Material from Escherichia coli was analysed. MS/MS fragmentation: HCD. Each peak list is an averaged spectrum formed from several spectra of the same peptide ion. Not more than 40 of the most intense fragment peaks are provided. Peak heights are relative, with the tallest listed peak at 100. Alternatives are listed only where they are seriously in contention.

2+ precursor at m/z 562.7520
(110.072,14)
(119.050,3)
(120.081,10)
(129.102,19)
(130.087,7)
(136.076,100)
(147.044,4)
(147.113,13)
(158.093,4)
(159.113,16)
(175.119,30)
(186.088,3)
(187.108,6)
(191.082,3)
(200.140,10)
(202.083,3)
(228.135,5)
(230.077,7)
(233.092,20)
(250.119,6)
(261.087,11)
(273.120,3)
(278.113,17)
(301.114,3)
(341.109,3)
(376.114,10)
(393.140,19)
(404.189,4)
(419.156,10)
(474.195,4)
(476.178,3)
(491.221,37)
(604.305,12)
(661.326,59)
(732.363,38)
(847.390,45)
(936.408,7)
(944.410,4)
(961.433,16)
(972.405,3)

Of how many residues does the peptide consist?
The peptide has 10 residues.

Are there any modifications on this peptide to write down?
No, none to report.

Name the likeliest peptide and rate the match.
YNDAGISNDR (prob. 0.99)

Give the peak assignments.
136.08 → imm(Y)
158.09 → y1-NH3
175.12 → y1
202.08 → int SN
230.08 → int ND
250.12 → a2
261.09 → b2-NH3
273.12 → y2-NH3
278.11 → b2
301.11 → int NDA
376.11 → b3-NH3
393.14 → b3
404.19 → y3
474.20 → y4-NH3
491.22 → y4
604.31 → y5
661.33 → y6
732.36 → y7
847.39 → y8
944.41 → y9-NH3
961.43 → y9

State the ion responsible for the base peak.
Peak m/z 136.076 -> imm(Y): the immonium ion of tyrosine.

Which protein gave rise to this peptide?
Transaldolase B (talB, P0A870), residues 119 to 128.

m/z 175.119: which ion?
Peak at m/z 175.119, assigned y1: the last residue (R), charge 1+.

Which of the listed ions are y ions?
y1, y3, y4, y5, y6, y7, y8 and y9.